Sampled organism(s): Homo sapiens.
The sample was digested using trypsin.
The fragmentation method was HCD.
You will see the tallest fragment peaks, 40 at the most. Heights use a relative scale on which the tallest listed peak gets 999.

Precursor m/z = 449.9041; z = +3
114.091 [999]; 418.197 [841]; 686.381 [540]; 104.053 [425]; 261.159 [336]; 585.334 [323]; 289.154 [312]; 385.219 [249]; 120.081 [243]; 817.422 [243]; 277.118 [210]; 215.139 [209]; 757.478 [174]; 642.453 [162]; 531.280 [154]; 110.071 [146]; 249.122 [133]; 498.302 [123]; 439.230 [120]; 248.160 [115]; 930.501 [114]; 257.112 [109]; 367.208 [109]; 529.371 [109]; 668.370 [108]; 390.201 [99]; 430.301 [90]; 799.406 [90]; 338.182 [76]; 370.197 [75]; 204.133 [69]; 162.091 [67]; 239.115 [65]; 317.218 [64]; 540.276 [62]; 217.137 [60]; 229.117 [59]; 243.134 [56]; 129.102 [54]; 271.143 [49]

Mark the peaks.
mz,ion
114.09,a1
418.20,b3
686.38,y6
104.05,imm(M)
261.16,a2
585.33,y5
289.15,b2
385.22,y3
120.08,imm(F)
817.42,y7
277.12,internal FE
215.14,internal EL-CO
531.28,b4
110.07,imm(H)
249.12,internal FE-CO
498.30,y4
439.23,internal TSLH
248.16,y2
930.50,y8
367.21,y3-H2O
668.37,y6-H2O
390.20,a3
799.41,y7-H2O
338.18,internal SLH
239.12,internal HT
243.13,internal EL
129.10,y1-H2O
271.14,b2-H2O

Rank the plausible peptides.
(ac)-VFELMTSLHTK (confident, 99%)

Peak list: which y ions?
y2, y3, y4, y5, y6, y7 and y8.

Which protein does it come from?
Proteasome activator complex subunit 1 (PSME1, Q06323), residues 156 to 166.